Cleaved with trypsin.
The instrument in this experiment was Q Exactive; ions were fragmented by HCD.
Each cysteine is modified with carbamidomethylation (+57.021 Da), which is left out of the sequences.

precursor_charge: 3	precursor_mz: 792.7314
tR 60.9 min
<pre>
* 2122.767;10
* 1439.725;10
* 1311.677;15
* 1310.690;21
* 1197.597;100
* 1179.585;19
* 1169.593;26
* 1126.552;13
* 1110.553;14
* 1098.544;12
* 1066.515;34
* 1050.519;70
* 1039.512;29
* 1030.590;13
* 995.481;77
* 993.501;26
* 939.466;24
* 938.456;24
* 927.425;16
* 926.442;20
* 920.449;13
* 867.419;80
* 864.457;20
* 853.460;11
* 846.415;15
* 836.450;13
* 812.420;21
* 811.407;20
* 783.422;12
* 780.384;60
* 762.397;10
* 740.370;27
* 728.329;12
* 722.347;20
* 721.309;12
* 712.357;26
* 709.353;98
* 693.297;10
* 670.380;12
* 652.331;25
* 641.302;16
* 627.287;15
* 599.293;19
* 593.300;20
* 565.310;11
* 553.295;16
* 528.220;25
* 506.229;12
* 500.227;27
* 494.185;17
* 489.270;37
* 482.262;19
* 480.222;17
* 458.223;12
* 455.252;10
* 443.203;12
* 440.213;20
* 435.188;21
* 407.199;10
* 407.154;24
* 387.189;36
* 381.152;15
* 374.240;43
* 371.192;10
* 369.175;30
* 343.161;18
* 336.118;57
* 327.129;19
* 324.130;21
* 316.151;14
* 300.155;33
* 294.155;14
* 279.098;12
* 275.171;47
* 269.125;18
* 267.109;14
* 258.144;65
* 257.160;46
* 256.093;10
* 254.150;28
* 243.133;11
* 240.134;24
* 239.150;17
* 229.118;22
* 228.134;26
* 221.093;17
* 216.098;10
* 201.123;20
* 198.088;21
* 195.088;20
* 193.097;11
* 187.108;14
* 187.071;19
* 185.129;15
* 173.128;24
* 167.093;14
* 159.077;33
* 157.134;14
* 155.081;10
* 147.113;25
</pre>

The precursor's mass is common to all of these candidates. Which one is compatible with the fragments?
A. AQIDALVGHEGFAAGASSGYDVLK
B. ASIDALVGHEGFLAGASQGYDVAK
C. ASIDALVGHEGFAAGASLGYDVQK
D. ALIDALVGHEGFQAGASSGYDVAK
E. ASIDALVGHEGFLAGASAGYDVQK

It is E, ASIDALVGHEGFLAGASAGYDVQK.

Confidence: 99%
Ion assignments: [(147.113, "y1"), (157.134, "int(AL-CO)"), (159.077, "b2"), (167.093, "int(GH-CO)"), (173.128, "int(SI-CO)"), (185.129, "int(AL)"), (187.071, "int(DA)"), (193.097, "int(GY-CO)"), (195.088, "int(GH)"), (198.088, "int(GAS-H2O)"), (201.123, "int(SI)"), (216.098, "int(GAS)"), (221.093, "int(GY)"), (228.134, "int(VQ)"), (229.118, "int(ID)"), (254.150, "b3-H2O"), (257.160, "y2-H2O"), (258.144, "y2-NH3"), (267.109, "int(HE)"), (275.171, "y2"), (279.098, "int(YD)"), (294.155, "int(VGH)"), (300.155, "int(IDA)"), (316.151, "int(SID)"), (324.130, "int(GHE)"), (336.118, "int(GYD)"), (343.161, "int(DVQ)"), (369.175, "b4-H2O"), (374.240, "y3"), (381.152, "int(GHEG)"), (387.189, "b4"), (407.154, "int(AGYD)"), (435.188, "int(GYDV)"), (440.213, "b5-H2O"), (458.223, "b5"), (489.270, "y4"), (553.295, "b6-H2O"), (599.293, "b12++"), (652.331, "y5"), (670.380, "b7"), (709.353, "y6"), (780.384, "y7"), (864.457, "b9"), (867.419, "y8"), (920.449, "y9-H2O"), (938.456, "y9"), (939.466, "y9 13C"), (993.501, "b10"), (995.481, "y10"), (1050.519, "b11"), (1066.515, "y11"), (1169.593, "a12"), (1179.585, "y12"), (1197.597, "b12"), (1310.690, "b13")]